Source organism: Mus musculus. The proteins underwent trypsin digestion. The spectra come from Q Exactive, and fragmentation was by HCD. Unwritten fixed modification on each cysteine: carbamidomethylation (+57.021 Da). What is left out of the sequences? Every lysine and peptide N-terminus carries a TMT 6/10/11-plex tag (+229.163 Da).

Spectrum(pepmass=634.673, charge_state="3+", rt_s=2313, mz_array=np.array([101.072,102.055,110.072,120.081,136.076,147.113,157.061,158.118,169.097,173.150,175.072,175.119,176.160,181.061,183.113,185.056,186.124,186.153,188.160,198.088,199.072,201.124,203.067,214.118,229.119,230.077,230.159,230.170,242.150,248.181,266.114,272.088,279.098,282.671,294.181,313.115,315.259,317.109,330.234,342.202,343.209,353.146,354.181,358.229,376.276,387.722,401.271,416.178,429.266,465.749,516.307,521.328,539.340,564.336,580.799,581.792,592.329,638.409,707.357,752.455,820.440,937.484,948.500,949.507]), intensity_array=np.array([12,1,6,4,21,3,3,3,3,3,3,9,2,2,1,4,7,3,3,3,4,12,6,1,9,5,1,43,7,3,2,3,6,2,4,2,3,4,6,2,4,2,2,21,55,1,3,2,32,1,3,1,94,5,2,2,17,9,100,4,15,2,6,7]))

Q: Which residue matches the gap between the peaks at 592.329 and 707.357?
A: The difference is 115.028, which corresponds to aspartate (D), residue mass 115.027.

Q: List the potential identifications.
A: QAYDLQSDNVYK
Conf.: very high, 99%
Not ruled out: nothing close

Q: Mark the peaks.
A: y1 at 376.28 | y2 at 539.34 | y3 at 638.41 | y4 at 752.46 | b1 at 358.23 | b2 at 429.27 | b3 at 592.33 | b4 at 707.36 | b5 at 820.44 | b6 at 948.50 | y2-H2O at 521.33 | y6-NH3 at 937.48 | a1 at 330.23 | a2 at 401.27 | a3 at 564.34 | internal SD-CO at 175.07 | internal SD-H2O at 185.06 | internal NV-CO at 186.12 | internal DL-CO at 201.12 | internal SD at 203.07 | internal NV at 214.12 | internal DL at 229.12 | internal DN at 230.08 | internal LQ at 242.15 | internal YD at 279.10 | internal SDN at 317.11 | internal SDNV at 416.18 | immonium Q at 101.07 | immonium Y at 136.08 | whole tag at 230.17 | b6 M+1 at 949.51

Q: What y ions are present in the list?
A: y1, y2, y3 and y4.

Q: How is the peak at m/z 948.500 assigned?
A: m/z 948.500 is b6: the first 6 residues (QAYDLQ), charge 1+.

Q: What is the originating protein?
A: Nebulin (Neb, A0A571BF58), residues 2640 to 2651.

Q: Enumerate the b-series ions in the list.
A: b1, b2, b3, b4, b5 and b6.